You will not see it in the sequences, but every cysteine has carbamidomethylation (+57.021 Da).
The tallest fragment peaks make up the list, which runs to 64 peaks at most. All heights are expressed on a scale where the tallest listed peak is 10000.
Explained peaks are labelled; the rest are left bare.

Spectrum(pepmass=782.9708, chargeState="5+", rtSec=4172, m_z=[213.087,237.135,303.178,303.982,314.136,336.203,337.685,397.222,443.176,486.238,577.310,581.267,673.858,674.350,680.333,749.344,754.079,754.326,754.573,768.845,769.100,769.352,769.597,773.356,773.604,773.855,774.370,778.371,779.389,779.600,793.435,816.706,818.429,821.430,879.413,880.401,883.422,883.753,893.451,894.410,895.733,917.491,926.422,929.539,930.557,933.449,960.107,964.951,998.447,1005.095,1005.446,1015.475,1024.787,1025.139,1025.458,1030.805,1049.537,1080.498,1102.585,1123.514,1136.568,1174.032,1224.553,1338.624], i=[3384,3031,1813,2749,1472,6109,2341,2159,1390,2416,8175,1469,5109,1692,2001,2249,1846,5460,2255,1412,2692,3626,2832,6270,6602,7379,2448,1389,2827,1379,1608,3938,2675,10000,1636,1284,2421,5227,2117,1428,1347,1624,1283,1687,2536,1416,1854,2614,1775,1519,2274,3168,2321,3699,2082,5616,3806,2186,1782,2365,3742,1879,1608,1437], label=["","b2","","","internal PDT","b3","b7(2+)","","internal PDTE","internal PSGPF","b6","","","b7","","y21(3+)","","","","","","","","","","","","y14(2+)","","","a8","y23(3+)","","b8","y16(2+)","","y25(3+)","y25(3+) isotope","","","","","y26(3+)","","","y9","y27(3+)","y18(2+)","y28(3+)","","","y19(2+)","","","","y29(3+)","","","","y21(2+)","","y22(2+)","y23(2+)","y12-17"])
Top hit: VHVPSGPFPDTESLTTSETGNSDISRHESLGSPMGER [probable, 90%]
PTMs: none
Calculated mass: 3909.8075 Da
Matched intensity: 44%
Bond coverage: 17 of 36
Protein match: Starch-binding domain-containing protein 1 (STBD1, E1BAJ4)
Position in protein: 107-143
Species: Bos taurus
Neutral mass: 3909.818 Da
Probably mixed in: YGPLSGVNVVYDQR, 2+, precursor 783.90. Ions: y2 303.178, y4 581.267, y5 680.333, y7 893.451, y9 1049.537, y10 1136.568

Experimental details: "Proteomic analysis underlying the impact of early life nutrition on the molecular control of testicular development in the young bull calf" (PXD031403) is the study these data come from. The sample is from Bos taurus. Sample details: material: testes parenchyma. Enzyme used for proteolysis: trypsin. Instrument: Q Exactive (fragmentation by HCD).